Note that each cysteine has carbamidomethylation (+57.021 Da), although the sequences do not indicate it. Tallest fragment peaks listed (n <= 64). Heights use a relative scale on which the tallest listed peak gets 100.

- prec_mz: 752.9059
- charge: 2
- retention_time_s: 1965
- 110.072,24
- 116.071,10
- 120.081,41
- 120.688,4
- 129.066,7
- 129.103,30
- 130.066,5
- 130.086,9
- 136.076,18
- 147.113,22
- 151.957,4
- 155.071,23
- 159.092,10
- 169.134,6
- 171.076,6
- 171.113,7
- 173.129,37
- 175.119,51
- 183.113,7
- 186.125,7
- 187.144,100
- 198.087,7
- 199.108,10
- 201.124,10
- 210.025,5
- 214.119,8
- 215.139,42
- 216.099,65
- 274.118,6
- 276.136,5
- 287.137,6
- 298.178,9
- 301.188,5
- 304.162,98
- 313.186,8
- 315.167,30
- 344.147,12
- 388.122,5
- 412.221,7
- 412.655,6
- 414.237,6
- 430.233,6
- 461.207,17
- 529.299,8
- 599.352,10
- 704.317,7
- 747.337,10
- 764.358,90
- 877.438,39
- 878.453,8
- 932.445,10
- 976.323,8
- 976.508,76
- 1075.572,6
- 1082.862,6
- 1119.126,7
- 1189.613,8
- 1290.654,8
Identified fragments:
187.144: a2
304.162: y2
764.358: y6
976.508: y8
216.099: internal-TN
175.119: y1
215.139: b2
120.081: Imm-F
877.438: y7
315.167: internal-TNV
461.207: internal-PTFD
747.337: y6-NH3
199.108: internal-PT
298.178: b3-H2O
529.299: b5
1290.654: y11
1189.613: y10
313.186: internal-NVV
214.119: internal-NV
186.125: internal-NV-CO
198.087: internal-TN-H2O
412.221: b4-H2O
171.113: internal-PT-CO
430.233: b4
287.137: y2-NH3
1075.572: y9
414.237: internal-TNVV
Ranking:
  TLTNVVIPTFDER (99%)
PTMs: none | Theoretical neutral mass: 1503.7933 Da | Mass error: +2.6 ppm | Backbone bonds with an ion: 8 of 12 | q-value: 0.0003 | Observed mass: 1503.797 Da | Order not shown by the fragments: T1-L2, P8-D11

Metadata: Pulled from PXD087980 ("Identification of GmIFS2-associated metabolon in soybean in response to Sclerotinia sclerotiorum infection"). The sample was obtained from Glycine max. Conditions of this sample: strain: Williams 82; material: stem; genotype: GmIFS2-YFP transgenic; treatment: Sclerotinia sclerotiorum infection; extract: anti-GFP co-immunoprecipitation. The protease used was trypsin. MS used: Q Exactive.